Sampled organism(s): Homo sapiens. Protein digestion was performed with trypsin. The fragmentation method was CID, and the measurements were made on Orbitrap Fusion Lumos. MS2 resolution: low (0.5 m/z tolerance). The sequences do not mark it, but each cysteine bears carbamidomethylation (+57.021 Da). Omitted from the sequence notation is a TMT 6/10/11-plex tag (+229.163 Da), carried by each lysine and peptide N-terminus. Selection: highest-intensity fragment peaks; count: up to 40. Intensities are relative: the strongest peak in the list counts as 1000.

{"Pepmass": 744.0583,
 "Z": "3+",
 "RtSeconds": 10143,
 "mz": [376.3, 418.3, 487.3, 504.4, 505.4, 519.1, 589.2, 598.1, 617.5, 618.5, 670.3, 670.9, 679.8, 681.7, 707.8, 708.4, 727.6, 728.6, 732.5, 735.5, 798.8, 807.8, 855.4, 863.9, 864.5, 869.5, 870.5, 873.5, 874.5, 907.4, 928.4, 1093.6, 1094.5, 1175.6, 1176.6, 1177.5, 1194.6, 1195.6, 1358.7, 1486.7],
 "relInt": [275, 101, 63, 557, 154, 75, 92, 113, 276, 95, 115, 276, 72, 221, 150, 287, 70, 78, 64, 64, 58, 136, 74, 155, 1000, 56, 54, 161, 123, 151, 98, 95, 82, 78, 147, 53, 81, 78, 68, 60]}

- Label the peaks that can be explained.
  376.3 [y1]; 487.3 [y2-NH3]; 504.4 [y2]; 505.4 [y2 iso1]; 519.1 [y7(2+)]; 598.1 [b8(2+)]; 617.5 [y3]; 618.5 [y3 iso1]; 707.8 [b10(2+)]; 727.6 [y4-H2O]; 728.6 [y4-NH3]; 807.8 [b12(2+)]; 863.9 [b13(2+)]; 873.5 [b5 or y6]; 928.4 [b14(2+)]; 1093.6 [b7]; 1094.5 [b7 iso1]; 1176.6 [b8-H2O]; 1177.5 [b8-H2O iso1]; 1194.6 [b8]; 1486.7 [y11]

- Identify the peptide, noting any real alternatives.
  1. YFFGEGYTYGAQLQK (confidence 0.99)

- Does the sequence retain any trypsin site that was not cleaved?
  No site was missed.

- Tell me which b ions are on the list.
  b7, b8, b10, b12, b13 and b14.